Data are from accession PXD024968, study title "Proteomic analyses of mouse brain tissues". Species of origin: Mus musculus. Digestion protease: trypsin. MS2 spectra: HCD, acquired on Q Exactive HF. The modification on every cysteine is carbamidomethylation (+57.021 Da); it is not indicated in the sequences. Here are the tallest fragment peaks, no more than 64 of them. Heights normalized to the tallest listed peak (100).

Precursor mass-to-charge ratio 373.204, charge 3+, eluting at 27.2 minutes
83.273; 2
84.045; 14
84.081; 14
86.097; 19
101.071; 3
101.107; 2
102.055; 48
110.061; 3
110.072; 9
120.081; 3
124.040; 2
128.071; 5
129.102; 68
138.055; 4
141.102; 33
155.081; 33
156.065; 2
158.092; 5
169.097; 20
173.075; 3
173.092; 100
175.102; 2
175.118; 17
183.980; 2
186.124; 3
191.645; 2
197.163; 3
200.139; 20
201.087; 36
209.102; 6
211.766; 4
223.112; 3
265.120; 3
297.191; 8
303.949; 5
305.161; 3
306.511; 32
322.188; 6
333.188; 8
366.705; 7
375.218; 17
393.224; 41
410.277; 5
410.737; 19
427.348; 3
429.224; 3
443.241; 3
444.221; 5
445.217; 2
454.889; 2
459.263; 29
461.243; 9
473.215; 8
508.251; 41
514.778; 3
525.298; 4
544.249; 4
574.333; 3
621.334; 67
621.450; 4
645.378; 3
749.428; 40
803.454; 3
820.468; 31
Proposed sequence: AEPAKIDAFR (prob. 99%)
Protein: Phosphoglycerate kinase 1 (Pgk1, P09411) | Residues: 142-151 | Species: Mus musculus
Fragment matches:
173.092: a2+
621.334: y5+
102.055: imm. E
508.251: y4+
393.224: y3+
749.428: y6+
201.087: b2+
141.102: internal PA-CO
306.511: y8+++
820.468: y7+
459.263: y8++
169.097: internal PA
200.139: internal AK
86.097: imm. L/I
410.737: y7++
175.118: y1+
375.218: y6++
84.081: imm. K-NH3
84.045: imm. E-H2O
297.191: internal PAK
366.705: y6-NH3++
322.188: y2+
410.277: internal PAKI
158.092: y1-NH3+
305.161: y2-NH3+
120.081: imm. F
514.778: y9-H2O++
101.107: imm. K